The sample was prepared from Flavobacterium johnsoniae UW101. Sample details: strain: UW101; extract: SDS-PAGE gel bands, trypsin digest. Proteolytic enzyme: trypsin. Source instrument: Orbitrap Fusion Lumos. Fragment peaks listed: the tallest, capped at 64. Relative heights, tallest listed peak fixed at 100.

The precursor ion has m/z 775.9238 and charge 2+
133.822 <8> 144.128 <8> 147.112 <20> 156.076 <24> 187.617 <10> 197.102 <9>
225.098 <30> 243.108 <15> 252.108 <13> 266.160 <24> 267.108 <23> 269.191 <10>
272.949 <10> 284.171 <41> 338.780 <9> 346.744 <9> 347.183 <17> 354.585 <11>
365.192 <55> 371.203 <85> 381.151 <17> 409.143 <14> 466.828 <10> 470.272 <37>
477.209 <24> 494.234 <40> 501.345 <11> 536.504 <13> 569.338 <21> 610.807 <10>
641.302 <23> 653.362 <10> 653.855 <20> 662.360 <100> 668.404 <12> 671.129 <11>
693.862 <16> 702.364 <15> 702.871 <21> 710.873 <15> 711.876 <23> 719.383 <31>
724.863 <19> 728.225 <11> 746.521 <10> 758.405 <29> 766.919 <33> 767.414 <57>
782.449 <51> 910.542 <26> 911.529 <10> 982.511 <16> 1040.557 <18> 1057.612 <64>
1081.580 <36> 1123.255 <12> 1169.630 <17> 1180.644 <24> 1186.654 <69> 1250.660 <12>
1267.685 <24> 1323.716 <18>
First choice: INHEFKNVVVSHK
Estimated probability: 99%
Alternatives: -
PTMs: none
Molecular formula: C70H111N21O19
Intensity explained: 76%
Bonds covered: 12 of 12
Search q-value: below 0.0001
Protein match: 30S ribosomal protein S1 (rpsA, A5FG81)
Protein positions: 184-196
Organism: Flavobacterium johnsoniae
Assignments: {"147.112": "y1+", "197.102": "int SH-CO", "225.098": "int SH", "252.108": "int NH", "266.160": "y2-H2O+", "267.108": "int HE", "284.171": "y2+", "347.183": "b3-H2O+", "365.192": "b3+", "371.203": "y3+", "381.151": "int NHE", "470.272": "y4+", "477.209": "b4-NH3+", "494.234": "b4+", "569.338": "y5+", "641.302": "b5+", "653.362": "y11-H2O++", "662.360": "y11++", "668.404": "y6+", "693.862": "b12-H2O++", "702.871": "b12++", "710.873": "y12-NH3++", "719.383": "y12++", "766.919": "precursor-H2O++", "767.414": "precursor-NH3++", "782.449": "y7+", "910.542": "y8+", "982.511": "b8+", "1057.612": "y9+", "1081.580": "b9+", "1169.630": "y10-NH3+", "1180.644": "b10+", "1186.654": "y10+", "1250.660": "b11-NH3+", "1267.685": "b11+", "1323.716": "y11+"}